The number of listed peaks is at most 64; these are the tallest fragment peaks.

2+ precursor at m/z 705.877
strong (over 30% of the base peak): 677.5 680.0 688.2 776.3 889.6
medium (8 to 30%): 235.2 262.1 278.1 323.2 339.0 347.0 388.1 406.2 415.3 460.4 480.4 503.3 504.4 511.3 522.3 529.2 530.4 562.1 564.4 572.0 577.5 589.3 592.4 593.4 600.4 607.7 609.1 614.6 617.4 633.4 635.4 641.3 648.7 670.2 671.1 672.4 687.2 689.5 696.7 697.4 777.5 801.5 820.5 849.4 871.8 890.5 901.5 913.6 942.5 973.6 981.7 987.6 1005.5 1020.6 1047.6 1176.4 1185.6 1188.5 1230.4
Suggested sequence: YASSILALN[+0.9840]ATTGK
Estimated confidence: moderate
Runners-up: none close
Observed mass: 1409.739 Da
Fragment ions: 235.2 [b2+], 406.2 [y4+], 504.4 [b5-H2O+], 522.3 [b5+], 592.4 [y6+], 617.4 [b6-H2O+], 635.4 [b6+], 688.2 [b7-H2O+ or y7-NH3+], 776.3 [y8+], 777.5 [y8+ isotope], 801.5 [b8-H2O+], 889.6 [y9+], 890.5 [y9+ isotope], 987.6 [b10-H2O+], 1005.5 [b10+]

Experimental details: The protease used was trypsin. Fragmentation | CID. Low-resolution MS/MS; allow 0.5 m/z on fragment masses.